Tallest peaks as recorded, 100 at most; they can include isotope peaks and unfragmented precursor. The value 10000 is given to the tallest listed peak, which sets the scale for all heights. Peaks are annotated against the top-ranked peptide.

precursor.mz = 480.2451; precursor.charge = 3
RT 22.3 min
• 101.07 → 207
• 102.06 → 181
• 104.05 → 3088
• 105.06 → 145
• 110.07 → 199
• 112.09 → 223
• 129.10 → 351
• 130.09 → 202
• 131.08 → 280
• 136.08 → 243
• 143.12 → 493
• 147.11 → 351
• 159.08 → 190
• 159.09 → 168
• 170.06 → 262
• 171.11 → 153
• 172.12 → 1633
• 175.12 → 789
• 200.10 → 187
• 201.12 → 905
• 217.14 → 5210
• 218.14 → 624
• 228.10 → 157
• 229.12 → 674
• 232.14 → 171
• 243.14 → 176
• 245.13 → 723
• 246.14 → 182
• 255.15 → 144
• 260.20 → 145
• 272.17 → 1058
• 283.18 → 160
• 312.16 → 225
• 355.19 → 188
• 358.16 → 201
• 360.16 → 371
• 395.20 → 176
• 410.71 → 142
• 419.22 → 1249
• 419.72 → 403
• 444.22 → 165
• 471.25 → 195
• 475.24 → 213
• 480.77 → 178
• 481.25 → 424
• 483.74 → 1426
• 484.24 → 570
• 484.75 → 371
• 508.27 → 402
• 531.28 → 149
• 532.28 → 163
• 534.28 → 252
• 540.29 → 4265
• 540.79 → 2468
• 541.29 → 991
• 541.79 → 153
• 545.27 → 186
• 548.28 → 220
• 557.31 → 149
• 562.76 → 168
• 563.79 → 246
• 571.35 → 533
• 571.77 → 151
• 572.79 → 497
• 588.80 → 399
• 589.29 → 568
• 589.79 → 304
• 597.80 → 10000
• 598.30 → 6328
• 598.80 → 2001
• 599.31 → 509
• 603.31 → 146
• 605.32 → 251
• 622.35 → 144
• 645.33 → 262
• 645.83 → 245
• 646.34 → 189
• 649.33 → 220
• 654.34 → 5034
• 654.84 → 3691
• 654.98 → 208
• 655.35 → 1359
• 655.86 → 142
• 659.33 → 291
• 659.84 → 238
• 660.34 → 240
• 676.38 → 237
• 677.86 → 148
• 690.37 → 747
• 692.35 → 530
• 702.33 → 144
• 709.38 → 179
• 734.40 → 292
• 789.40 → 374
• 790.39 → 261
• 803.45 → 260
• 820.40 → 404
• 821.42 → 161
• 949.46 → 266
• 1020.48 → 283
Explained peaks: 175.12 y1 +R, 622.35 y5, 709.38 y6 +S, 355.19 y6++, 419.22 y7++ +Q, 483.74 y8++ +E, 540.29 y9++ +L, 597.80 y10++ +D, 654.34 y11++ +L, 245.13 b2 +ML, 360.16 b3 +D, 534.28 y4-NH3, 605.32 y5-NH3, 692.35 y6-NH3, 820.40 y7-NH3, 410.71 y7-NH3++, 949.46 y8-NH3, 475.24 y8-NH3++, 531.28 y9-H2O++, 588.80 y10-H2O++, 589.29 y10-NH3++, 645.33 y11-H2O++, 217.14 a2, 131.08 int SA-CO, 159.08 int SA, 201.12 int LD-CO, 229.12 int LD, 243.14 int LE, 358.16 int DLE, 471.25 int LDLE, 101.07 Q immonium, 102.06 E immonium, 104.05 M immonium, 112.09 R-NH3 immonium, 136.08 Y immonium, 105.06 M immonium isotope, 218.14 a2 isotope, 246.14 b2 isotope, 419.72 y7++ isotope, 484.24 y8++ isotope, 484.75 y8++ 2nd isotope, 540.79 y9++ isotope, 541.29 y9++ 2nd isotope, 541.79 y9++ 3rd isotope, 589.79 y10-NH3++ isotope, 598.30 y10++ isotope, 598.80 y10++ 2nd isotope, 599.31 y10++ 3rd isotope, 645.83 y11-H2O++ isotope, 646.34 y11-H2O++ 2nd isotope, 654.84 y11++ isotope, 655.35 y11++ 2nd isotope
Candidate: MLDLEQSAGYRR [confident]
Elemental formula: C60H99N19O20S; Backbone bonds with an ion: 8 of 11; Termini: one end was not made by the enzyme; Residues whose order the peaks leave open: A8-R11

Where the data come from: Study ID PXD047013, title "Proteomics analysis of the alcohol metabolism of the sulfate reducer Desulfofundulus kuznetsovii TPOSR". Source organism: Desulfofundulus sp. TPOSR. Digestion was done with trypsin. Run on Orbitrap Exploris 480, fragmented with HCD.